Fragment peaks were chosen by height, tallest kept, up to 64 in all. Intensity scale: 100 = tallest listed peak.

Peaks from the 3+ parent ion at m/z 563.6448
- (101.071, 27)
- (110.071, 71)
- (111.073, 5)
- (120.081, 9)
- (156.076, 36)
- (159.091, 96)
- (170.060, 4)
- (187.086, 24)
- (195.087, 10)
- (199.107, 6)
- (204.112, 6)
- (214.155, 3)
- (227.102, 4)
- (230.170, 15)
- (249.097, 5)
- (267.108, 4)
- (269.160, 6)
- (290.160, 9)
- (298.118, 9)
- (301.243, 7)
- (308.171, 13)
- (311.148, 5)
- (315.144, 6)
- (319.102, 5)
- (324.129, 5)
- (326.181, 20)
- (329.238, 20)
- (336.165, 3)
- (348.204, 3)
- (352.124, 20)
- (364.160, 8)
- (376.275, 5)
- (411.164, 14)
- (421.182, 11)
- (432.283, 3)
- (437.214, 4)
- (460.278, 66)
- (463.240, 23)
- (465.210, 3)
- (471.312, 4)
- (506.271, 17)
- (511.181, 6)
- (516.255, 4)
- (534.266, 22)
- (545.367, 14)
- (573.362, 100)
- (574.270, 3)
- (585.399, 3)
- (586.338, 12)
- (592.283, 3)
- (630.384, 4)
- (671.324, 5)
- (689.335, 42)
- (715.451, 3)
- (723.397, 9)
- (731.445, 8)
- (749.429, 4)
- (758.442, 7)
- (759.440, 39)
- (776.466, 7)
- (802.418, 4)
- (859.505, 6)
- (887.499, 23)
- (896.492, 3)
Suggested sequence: (+229.16)-VMIWQIPEHGLH [99%]
Molecular formula: C76[13C]4H122N19[15N]O18S
Calculated mass: 1687.9071 Da
Mass error: +3.2 ppm
Explained intensity: 78%
Protein match: Coronin (NEMVEDRAFT_v1g12130, A7SAI2)
Residues: 104-115
Species: Nematostella vectensis
Neutral mass: 1687.913 Da
Residues whose order the peaks leave open: none
Ions assigned: 101.071 -> immonium Q; 110.071 -> immonium H; 111.073 -> immonium H M+1; 156.076 -> y1; 159.091 -> immonium W; 195.087 -> int HG; 199.107 -> int PE-CO; 227.102 -> int PE; 230.170 -> cleaved tag; 249.097 -> int EH-H2O; 267.108 -> int EH; 269.160 -> y2; 301.243 -> a1; 308.171 -> y3-H2O; 315.144 -> int WQ; 324.129 -> int EHG; 326.181 -> y3; 329.238 -> b1; 336.165 -> y6-H2O++; 364.160 -> int PEH; 421.182 -> int PEHG; 432.283 -> a2; 437.214 -> int EHGL; 460.278 -> b2; 463.240 -> y4; 534.266 -> int PEHGL; 545.367 -> a3; 573.362 -> b3; 574.270 -> y5-H2O; 592.283 -> y5; 671.324 -> y6-H2O; 689.335 -> y6; 731.445 -> a4; 759.440 -> b4; 802.418 -> y7; 859.505 -> a5; 887.499 -> b5

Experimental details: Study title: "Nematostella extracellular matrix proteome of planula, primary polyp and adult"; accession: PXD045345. The sample analysed here came from Nematostella vectensis. Experimental condition: material: decellularized mesoglea (extracellular matrix). The enzyme used for digestion was trypsin. MS instrument: Q Exactive.